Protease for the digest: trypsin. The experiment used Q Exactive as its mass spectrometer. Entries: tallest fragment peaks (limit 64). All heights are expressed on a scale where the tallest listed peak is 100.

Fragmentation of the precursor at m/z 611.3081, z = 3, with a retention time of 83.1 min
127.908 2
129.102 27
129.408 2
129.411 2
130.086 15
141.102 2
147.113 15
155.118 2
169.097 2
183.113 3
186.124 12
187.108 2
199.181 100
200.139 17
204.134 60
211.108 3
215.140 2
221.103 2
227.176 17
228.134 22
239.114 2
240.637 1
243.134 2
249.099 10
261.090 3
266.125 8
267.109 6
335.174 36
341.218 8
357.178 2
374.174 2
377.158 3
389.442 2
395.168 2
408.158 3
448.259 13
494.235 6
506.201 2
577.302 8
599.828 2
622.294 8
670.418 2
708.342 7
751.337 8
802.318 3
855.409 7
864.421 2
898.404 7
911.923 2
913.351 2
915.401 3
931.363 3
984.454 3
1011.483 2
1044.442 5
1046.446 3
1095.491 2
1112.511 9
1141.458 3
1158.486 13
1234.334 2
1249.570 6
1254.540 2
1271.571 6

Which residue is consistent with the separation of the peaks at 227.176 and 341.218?
The gap equals 114.042 and corresponds to asparagine (N), which has a residue mass of 114.043.

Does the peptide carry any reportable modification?
No, nothing to report.

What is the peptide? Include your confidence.
  LLNLEHQEFMEIMGK - very strong

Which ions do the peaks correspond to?
y1-H2O 129.102 | y1-NH3 130.086 | y1 147.113 | y2-H2O 186.124 | y2-NH3 187.108 | a2 199.181 | internal LN-CO 200.139 | y2 204.134 | internal LE-CO 215.140 | b2 227.176 | internal LN 228.134 | internal EH-CO 239.114 | internal LE 243.134 | internal EH-H2O 249.099 | internal ME 261.090 | internal HQ 266.125 | internal EH 267.109 | y3 335.174 | b3 341.218 | internal NLE 357.178 | internal MEI 374.174 | internal EHQ-H2O 377.158 | internal EHQ 395.168 | internal EFM 408.158 | y4 448.259 | internal NLEH 494.235 | y5 577.302 | y6 708.342 | y7 855.409 | y8 984.454 | y9-NH3 1095.491 | y9 1112.511 | y10 1249.570

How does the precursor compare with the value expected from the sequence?
The calculated m/z equals 611.3076; accordingly, the error equals +0.9 ppm.

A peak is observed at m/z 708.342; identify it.
Assignment for m/z 708.342: y6, i.e. the last 6 residues (MEIMGK), charge 1+.

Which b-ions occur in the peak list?
b2 and b3.

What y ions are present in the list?
y1, y2, y3, y4, y5, y6, y7, y8, y9 and y10.